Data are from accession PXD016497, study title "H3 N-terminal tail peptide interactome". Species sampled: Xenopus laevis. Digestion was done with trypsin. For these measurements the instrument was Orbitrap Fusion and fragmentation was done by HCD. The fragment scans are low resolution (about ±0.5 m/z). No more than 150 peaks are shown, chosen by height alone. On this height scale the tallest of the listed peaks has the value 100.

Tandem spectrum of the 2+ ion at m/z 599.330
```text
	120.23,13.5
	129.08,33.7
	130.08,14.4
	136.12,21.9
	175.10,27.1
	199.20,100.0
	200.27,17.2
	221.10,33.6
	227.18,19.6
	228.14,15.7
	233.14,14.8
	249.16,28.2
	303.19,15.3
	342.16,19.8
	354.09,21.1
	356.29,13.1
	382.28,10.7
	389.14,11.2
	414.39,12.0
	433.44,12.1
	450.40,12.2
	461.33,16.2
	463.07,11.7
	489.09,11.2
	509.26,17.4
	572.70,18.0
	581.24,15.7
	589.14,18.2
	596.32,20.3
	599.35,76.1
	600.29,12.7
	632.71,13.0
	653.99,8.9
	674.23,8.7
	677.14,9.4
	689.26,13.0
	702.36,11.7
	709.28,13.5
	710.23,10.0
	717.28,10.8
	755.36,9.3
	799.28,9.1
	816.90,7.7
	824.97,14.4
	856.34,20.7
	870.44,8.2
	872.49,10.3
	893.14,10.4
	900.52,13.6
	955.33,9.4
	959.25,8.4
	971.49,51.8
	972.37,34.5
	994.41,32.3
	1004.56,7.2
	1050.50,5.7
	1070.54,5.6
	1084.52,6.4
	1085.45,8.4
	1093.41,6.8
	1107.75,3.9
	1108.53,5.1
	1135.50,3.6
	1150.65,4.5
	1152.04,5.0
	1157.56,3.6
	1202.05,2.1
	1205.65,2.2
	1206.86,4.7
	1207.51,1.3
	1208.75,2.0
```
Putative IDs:
1. LIDFLSSFQK	0.99
Formula: C57H88N12O16 | Calculated monoisotopic mass: 1196.6441 Da | Explained intensity: 35% | Bond coverage: 6 of 9 | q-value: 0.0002 | Observed mass: 1196.645 Da | Residues whose order the peaks leave open: S7-K10
Fragment ions: y4+ (509.26) | y5+ (596.32) | y6+ (709.28) | y7+ (856.34) | y8+ (971.49) | y9+ (1084.52) | b2+ (227.18) | b3+ (342.16) | b6+ (689.26) | y1-H2O+ (129.08) | a2+ (199.20) | a4+ (461.33) | F immonium (120.23) | y8+ isotope (972.37)